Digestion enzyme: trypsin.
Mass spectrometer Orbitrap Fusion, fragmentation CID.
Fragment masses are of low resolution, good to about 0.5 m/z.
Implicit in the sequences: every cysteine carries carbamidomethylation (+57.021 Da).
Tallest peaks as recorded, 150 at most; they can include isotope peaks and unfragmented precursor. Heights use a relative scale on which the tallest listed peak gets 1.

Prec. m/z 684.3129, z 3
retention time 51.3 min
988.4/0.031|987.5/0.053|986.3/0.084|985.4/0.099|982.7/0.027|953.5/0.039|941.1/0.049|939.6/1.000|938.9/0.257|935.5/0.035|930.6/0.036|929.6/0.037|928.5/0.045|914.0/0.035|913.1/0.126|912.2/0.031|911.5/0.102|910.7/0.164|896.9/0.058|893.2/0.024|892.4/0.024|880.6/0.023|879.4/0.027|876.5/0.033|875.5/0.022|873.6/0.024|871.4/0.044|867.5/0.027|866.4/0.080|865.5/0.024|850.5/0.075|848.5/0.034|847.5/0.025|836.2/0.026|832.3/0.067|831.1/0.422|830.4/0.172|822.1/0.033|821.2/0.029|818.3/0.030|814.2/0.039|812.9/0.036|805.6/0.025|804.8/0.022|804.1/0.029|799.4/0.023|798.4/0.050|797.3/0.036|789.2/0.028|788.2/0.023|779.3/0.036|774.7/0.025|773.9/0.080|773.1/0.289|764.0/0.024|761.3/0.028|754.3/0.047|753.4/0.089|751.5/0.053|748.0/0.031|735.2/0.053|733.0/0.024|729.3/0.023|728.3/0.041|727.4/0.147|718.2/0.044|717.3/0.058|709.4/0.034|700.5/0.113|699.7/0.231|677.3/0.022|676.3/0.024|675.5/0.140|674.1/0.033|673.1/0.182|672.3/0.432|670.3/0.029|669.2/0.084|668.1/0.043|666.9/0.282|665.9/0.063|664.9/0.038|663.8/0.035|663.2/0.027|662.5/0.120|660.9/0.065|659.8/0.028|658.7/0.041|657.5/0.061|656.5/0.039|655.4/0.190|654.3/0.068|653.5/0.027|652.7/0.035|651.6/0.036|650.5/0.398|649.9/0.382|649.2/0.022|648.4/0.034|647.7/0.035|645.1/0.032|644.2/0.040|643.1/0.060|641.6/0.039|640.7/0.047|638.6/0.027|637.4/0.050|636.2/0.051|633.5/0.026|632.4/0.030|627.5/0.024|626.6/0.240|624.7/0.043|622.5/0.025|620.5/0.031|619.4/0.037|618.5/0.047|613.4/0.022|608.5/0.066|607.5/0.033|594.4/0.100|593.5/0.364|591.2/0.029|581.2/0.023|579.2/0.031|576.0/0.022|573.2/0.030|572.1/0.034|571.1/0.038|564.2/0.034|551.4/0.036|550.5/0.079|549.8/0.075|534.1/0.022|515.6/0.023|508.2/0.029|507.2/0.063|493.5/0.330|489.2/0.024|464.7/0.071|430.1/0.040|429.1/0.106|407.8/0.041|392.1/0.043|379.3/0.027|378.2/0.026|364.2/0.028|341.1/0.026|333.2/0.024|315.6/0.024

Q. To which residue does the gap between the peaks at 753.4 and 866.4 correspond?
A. The distance between the peaks is 113.0, which fits the residue mass of leucine or isoleucine (L/I), 113.1.

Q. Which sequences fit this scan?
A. SSGCDFVISLGGGSPHDCAK 0.99

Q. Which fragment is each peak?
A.
y3+ 378.2
y10++ or y4+ 493.5
b5+ 507.2
b5+ 13C 508.2
y12++ 593.5
y18+++ 626.6
y13++ 649.9
y19+++ 655.4
y14++ 699.7
y6+ 727.4
y6+ 13C 728.3
b7+ 753.4
b7+ 13C 754.3
y15++ 773.1
y16++ 830.4
b8+ 866.4
b8+ 13C 867.5
y8+ 871.4
y17++ 910.7
y18++ 938.9
y10+ 985.4

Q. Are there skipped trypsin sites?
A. Zero missed sites.

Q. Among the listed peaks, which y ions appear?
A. y3, y6, y8, y10, y12, y13, y14, y15, y16, y17, y18 and y19.

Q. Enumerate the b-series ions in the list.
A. b5, b7 and b8.